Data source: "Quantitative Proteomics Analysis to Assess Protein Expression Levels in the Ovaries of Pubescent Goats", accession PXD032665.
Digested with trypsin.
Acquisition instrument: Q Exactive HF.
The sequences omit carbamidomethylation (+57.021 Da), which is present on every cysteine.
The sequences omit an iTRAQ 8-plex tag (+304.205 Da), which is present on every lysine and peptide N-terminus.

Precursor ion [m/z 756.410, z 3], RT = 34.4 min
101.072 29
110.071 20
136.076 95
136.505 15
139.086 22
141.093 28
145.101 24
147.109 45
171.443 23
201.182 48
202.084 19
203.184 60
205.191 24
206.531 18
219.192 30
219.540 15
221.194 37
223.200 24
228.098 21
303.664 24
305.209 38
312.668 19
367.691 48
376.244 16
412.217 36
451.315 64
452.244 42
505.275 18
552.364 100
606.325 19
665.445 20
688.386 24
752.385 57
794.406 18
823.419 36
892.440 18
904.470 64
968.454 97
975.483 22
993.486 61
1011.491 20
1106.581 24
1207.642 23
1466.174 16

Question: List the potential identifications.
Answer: M[Oxidation]ATQASTLYSNNITK [0.99]

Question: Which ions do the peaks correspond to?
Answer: 101.072 is imm. Q, 136.076 is imm. Y, 305.209 is cleaved tag, 451.315 is y1, 452.244 is b1, 505.275 is b2-H2O, 552.364 is y2, 665.445 is y3, 688.386 is b4-CH4SO, 752.385 is b4, 823.419 is b5, 892.440 is b6-H2O, 993.486 is b7-H2O, 1011.491 is b7, 1106.581 is b8-H2O

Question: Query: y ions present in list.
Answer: y1, y2 and y3.

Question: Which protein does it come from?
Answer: NAD(P) transhydrogenase, mitochondrial (NNT, A0A452FLH3), residues 380 to 394; it is shared, with other genes numbering 4.